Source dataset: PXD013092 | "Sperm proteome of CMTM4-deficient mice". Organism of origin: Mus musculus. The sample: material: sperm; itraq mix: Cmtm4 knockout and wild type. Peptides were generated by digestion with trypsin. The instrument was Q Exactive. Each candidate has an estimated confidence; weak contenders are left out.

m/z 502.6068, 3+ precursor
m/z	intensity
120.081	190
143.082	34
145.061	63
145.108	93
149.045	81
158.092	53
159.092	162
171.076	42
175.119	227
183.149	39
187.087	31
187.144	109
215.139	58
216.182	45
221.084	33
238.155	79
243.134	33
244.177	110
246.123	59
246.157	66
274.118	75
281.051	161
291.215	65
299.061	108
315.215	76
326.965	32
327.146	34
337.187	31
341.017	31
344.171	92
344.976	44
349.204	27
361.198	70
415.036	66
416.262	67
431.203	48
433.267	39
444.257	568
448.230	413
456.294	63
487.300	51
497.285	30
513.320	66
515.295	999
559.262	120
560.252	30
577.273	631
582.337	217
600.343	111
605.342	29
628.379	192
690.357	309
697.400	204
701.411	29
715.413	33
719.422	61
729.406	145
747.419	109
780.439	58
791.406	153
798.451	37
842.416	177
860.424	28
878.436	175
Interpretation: (+144.10)-VAEALSTLESWR
Chance of being right: 0.99
Modifications: an iTRAQ 4-plex tag on the N-terminus; Mass error: -1.4 ppm; Share of listed intensity explained: 69%; Bonds covered: 11 of 11; Protein match: Outer dense fiber protein 2 (Odf2, A3KGV1); Residues: 434-445; Taxon: Mus musculus; Residues the ladder does not order: none
Matched peaks: 145.108 whole tag, 158.092 y1-NH3, 159.092 Imm-W, 175.119 y1, 187.144 TL-CO internal, 215.139 TL internal, 216.182 a1, 243.134 LE internal, 244.177 b1, 246.123 SW-CO internal, 274.118 SW internal, 315.215 b2, 344.171 y2-NH3, 361.198 y2, 416.262 a3, 431.203 y3-NH3, 444.257 b3, 448.230 y3, 487.300 a4, 497.285 b4-H2O, 515.295 b4, 559.262 y4-H2O, 560.252 y4-NH3, 577.273 y4, 628.379 b5, 690.357 y5, 697.400 b6-H2O, 715.413 b6, 791.406 y6, 798.451 b7-H2O, 860.424 y7-H2O, 878.436 y7